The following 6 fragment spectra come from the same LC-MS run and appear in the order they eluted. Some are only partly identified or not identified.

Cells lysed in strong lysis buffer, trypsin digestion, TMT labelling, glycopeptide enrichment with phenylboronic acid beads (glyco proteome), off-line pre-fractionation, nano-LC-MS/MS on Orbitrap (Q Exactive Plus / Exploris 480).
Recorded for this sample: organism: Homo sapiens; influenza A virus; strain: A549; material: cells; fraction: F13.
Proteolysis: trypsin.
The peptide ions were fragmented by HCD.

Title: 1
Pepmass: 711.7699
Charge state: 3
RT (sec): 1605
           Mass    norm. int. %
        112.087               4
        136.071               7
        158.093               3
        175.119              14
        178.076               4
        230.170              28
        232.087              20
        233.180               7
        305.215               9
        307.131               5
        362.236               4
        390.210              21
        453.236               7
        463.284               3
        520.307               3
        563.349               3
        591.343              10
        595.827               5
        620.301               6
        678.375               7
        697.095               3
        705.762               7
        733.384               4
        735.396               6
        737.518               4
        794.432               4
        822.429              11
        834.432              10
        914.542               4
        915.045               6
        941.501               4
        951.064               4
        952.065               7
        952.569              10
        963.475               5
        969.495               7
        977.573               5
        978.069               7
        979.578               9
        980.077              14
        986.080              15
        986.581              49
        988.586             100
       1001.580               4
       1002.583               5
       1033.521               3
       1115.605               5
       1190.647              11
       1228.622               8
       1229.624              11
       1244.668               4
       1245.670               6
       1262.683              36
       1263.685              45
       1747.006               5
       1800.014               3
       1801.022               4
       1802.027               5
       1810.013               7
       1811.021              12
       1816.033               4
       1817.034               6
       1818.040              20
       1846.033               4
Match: [+304.2071]-K[+304.2071]K[+304.2071]ETITESAGR at M+1
Reliability: 0.90
Next best: none
Molecular formula: C74[13C]21H165N19[15N]6O28
Matched intensity: 13%
Species: Homo sapiens
Fragment assignments:
112.087	R-NH3 immonium
158.093	y1-NH3
175.119	y1
305.215	whole tag
390.210	y4
620.301	y6
705.762	p-NH3 3+
733.384	y7
737.518	b1
834.432	y8
963.475	y9

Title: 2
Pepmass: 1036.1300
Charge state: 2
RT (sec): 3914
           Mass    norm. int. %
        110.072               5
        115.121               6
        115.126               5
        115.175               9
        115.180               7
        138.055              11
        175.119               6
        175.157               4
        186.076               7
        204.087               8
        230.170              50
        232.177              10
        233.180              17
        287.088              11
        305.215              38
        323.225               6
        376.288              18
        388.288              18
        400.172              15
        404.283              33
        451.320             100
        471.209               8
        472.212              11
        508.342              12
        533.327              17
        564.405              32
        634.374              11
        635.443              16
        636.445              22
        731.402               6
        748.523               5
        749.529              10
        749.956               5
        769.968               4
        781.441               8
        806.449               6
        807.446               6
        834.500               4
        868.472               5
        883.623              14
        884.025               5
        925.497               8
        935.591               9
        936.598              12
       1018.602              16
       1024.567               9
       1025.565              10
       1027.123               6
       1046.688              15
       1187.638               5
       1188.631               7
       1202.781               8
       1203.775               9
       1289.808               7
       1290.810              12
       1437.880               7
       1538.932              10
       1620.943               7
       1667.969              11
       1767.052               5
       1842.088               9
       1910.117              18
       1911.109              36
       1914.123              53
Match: [+304.2071]-VETFSGVYK[+304.2071]K[+304.2071] at M+1
Reliability: 0.99
Next best: none
Molecular formula: C78[13C]21H159N15[15N]6O25
Matched intensity: 38%
Species: Homo sapiens
Fragment assignments:
305.215	whole tag
376.288	a1
404.283	b1
451.320	y1
533.327	b2
634.374	b3
781.441	b4
868.472	b5
883.623	y2
925.497	b6
1024.567	b7
1025.565	b7 M+1
1046.688	y3
1187.638	b8
1188.631	b8 M+1
1202.781	y5
1203.775	y5 M+1
1289.808	y6
1290.810	y6 M+1

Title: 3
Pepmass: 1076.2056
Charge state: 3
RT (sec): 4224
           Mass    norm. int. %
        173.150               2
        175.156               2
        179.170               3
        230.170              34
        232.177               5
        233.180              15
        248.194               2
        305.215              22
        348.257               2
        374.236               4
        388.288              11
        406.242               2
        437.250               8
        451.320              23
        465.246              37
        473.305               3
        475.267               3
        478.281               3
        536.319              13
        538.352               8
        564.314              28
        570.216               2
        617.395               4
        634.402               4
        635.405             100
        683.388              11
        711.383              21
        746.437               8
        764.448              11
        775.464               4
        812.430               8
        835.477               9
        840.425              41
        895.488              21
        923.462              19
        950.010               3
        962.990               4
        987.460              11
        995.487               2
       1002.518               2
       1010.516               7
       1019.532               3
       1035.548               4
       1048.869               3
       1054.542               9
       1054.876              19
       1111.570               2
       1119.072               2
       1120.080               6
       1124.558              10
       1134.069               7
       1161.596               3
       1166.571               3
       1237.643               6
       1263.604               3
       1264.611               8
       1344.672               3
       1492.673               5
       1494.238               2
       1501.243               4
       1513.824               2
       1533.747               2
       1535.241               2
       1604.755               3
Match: [+304.2071]-C[+57.0215]VFEM[+15.9949]PNENDK[+304.2071]LNDMEPSK[+304.2071] at M+1
Reliability: 0.60
Next best: [+304.2071]-C[+57.0215]VFEM[+15.9949]PN[+0.9840]ENDK[+304.2071]LNDMEPSK[+304.2071] (prob. 0.25); [+304.2071]-C[+57.0215]VFEM[+15.9949]PNEN[+0.9840]DK[+304.2071]LNDMEPSK[+304.2071] (prob. 0.10)
Species: Homo sapiens
Fragment assignments (best match):
305.215	whole tag
437.250	a1
451.320	y1
465.246	b1
536.319	a2
538.352	y2
564.314	b2
570.216	internal-PNEND
617.395	y3-H2O
635.405	y3
683.388	a3
711.383	b3
746.437	y4-H2O
764.448	y4
775.464	internal-NDK[+304.2071]L
812.430	a4
835.477	y9 2+
840.425	b4
895.488	y5
923.462	b5-CH4SO
950.010	y11 2+
987.460	b5
1002.518	internal-PNENDK[+304.2071]
1010.516	y6
1054.542	p-CH4SO 3+
1054.876	p-CH4SO 3+ M+1
1111.570	y14-NH3 2+
1120.080	y14 2+
1124.558	y7
1237.643	y8
1263.604	b8-CH4SO
1264.611	b8-CH4SO M+1
1492.673	b10-CH4SO

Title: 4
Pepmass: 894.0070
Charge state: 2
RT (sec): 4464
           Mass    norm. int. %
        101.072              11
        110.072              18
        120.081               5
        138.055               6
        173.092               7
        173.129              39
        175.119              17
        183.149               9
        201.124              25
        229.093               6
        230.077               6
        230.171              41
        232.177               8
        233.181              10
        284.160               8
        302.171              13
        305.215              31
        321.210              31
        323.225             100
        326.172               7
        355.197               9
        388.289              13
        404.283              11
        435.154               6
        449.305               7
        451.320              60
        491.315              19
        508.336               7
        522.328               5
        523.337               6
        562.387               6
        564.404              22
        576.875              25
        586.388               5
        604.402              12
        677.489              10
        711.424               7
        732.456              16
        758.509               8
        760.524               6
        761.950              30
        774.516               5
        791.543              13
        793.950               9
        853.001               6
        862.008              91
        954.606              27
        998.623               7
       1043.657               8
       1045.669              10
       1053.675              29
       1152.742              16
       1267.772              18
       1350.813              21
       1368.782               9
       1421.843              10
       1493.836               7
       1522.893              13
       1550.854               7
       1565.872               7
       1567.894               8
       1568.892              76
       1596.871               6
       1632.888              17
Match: TVTAM[+15.9949]DVVYALK[+304.2071]R
Reliability: 0.99
Next best: none
Molecular formula: C73[13C]7H136N18[15N]2O23S
Matched intensity: 48%
Species: Homo sapiens
Fragment assignments:
173.129	a2
175.119	y1
201.124	b2
284.160	b3-H2O
302.171	b3
305.215	whole tag
355.197	b4-H2O
435.154	internal-TAM[+15.9949]D
576.875	y7 2+
761.950	y11-CH4SO 2+
774.516	y4-NH3
791.543	y4
793.950	y11 2+
862.008	p-CH4SO 2+
954.606	y5
1053.675	y6
1152.742	y7
1267.772	y8
1350.813	y9-CH4SO
1421.843	y10-CH4SO
1522.893	y11-CH4SO
1568.892	y11-H2O

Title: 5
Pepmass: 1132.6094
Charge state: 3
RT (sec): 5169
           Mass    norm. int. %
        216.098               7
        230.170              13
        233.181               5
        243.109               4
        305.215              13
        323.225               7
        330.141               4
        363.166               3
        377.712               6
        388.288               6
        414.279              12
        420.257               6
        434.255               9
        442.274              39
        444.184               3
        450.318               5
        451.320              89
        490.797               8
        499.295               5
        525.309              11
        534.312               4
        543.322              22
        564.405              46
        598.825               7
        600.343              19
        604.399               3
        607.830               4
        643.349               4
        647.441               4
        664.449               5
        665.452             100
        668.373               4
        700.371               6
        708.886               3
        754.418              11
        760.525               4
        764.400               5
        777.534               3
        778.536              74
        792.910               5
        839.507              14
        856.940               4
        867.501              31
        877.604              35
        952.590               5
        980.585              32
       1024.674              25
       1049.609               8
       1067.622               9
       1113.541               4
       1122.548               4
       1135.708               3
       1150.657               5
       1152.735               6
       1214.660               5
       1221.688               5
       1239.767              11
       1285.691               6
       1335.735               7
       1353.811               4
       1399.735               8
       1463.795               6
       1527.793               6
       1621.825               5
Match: [+304.2071]-HTGPGLLSM[+15.9949]ANQGQNTNNSQFVITLK[+304.2071] at M+1
Reliability: 0.90
Next best: none
Molecular formula: C134[13C]14H242N38[15N]4O46S
Matched intensity: 91%
Species: Homo sapiens
Fragment assignments:
216.098	internal-NT
243.109	internal-NQ
305.215	whole tag
330.141	internal-NTN
363.166	internal-SQF
377.712	b5 2+
414.279	a1
434.255	b6 2+
442.274	b1
444.184	internal-NTNN
451.320	y1
490.797	b7 2+
525.309	b2-H2O
534.312	b8 2+
543.322	b2
564.405	y2
598.825	b9-H2O 2+
600.343	b3
607.830	b9 2+
643.349	b10 2+
647.441	y3-H2O
665.452	y3
700.371	b11 2+
754.418	b5
760.525	y4-H2O
764.400	b12 2+
778.536	y4
792.910	b13 2+
839.507	a6
856.940	b14 2+
867.501	b6
877.604	y5
952.590	a7
980.585	b7
1024.674	y6
1049.609	b8-H2O
1067.622	b8
1113.541	b19-NH3 2+
1135.708	y7-NH3
1150.657	b9-CH4SO
1152.735	y7
1214.660	b9
1221.688	b10-CH4SO
1239.767	y8
1285.691	b10
1335.735	b11-CH4SO
1353.811	y9
1399.735	b11
1463.795	b12-CH4SO
1527.793	b12

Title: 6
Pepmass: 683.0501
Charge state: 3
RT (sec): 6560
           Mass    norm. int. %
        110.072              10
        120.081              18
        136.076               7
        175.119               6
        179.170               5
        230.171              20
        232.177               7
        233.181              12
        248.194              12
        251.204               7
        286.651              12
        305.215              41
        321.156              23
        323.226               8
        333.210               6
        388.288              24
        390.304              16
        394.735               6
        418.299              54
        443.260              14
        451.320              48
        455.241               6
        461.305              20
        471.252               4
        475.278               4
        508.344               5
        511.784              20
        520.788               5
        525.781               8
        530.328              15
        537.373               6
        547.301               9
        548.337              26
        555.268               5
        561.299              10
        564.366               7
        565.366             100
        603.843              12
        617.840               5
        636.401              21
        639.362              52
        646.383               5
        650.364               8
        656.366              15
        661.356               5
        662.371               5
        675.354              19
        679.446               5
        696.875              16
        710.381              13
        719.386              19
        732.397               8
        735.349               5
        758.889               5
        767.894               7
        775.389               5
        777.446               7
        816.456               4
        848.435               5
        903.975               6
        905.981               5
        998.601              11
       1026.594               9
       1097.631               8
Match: [+304.2071]-LFPDTPLALDANK[+304.2071] plus an aluminium ion in place of three protons (+23.958 Da), site not determined
Reliability: 0.90
Next best: none
Species: Homo sapiens
Fragment assignments:
120.081	F immonium
305.215	whole tag
390.304	a1
418.299	b1
451.320	y1
471.252	y6-H2O 2+
537.373	a2
548.337	y2-NH3
565.366	b2
636.401	y3
775.389	y4
777.446	b4